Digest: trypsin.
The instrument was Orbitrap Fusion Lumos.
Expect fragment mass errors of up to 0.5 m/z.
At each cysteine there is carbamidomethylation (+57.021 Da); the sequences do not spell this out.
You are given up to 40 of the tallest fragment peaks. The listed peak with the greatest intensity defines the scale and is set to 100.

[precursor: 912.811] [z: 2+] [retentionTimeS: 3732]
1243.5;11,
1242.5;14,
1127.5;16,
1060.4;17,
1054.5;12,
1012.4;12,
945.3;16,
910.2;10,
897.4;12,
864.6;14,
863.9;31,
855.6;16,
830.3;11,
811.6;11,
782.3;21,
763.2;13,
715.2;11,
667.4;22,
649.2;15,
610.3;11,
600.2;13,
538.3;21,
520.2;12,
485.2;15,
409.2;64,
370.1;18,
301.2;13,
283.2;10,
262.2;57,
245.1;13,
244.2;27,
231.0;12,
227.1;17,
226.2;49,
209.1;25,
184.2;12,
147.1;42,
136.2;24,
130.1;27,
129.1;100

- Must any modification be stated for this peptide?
  Yes. On the peptide: phosphorylation on S4.

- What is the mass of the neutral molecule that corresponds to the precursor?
  1823.607 Da, the result of (m/z minus 1.00728) times 2.

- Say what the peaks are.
  147.1 y1 +K
262.2 y2 +D
409.2 y3 +F
538.3 y4 +E
667.4 y5 +E
782.3 y6 +D
897.4 y7 +D
1012.4 y8 +D
1127.5 y9 +D
1242.5 y10 +D
855.6 y14++
244.2 b2 +DK
301.2 b3 +G
129.1 y1-H2O
520.2 y4-H2O
226.2 b2-H2O
283.2 b3-H2O
370.1 b4-H3PO4
485.2 b5-H3PO4
600.2 b6-H3PO4
715.2 b7-H3PO4
830.3 b8-H3PO4
945.3 b9-H3PO4
1060.4 b10-H3PO4
863.9 prec-H3PO4++
1243.5 y10 iso1

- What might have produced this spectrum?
  - DKGS[+79.9663]DDDDDDEEFDK (99%)

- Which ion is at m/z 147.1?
  Peak at m/z 147.1, assigned y1: the last residue (K), charge 1+.

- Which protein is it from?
  Ribosome quality control complex subunit 1 (RQC1, Q05468), residues 116 to 130.

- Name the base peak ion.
  For m/z 129.1, the assignment is y1-H2O: the last residue (K), charge 1+ after loss of water.